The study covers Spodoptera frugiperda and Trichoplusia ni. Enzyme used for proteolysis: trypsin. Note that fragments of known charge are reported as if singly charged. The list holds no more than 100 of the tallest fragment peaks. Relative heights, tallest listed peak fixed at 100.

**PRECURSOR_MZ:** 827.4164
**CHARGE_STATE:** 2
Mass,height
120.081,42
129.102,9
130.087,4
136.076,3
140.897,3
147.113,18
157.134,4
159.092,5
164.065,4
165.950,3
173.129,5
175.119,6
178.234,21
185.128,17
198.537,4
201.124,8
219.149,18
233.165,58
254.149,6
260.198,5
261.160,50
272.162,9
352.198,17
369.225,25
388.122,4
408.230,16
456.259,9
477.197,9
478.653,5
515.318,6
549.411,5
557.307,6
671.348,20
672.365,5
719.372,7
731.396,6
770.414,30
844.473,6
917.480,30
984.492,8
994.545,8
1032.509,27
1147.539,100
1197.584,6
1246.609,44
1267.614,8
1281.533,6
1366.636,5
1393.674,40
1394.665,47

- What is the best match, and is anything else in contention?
  FIFVDDFVNTSPPR (99%)

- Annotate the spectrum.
  * 120.08 = imm(F)
* 175.12 = y1
* 233.17 = a2
* 261.16 = b2
* 352.20 = y3-NH3
* 369.23 = y3
* 408.23 = b3
* 456.26 = y4
* 477.20 = internal FVDD
* 557.31 = y5
* 671.35 = y6
* 770.41 = y7
* 917.48 = y8
* 1032.51 = y9
* 1147.54 = y10
* 1246.61 = y11
* 1267.61 = b11-H2O
* 1393.67 = y12
* 1394.67 = y12 isotope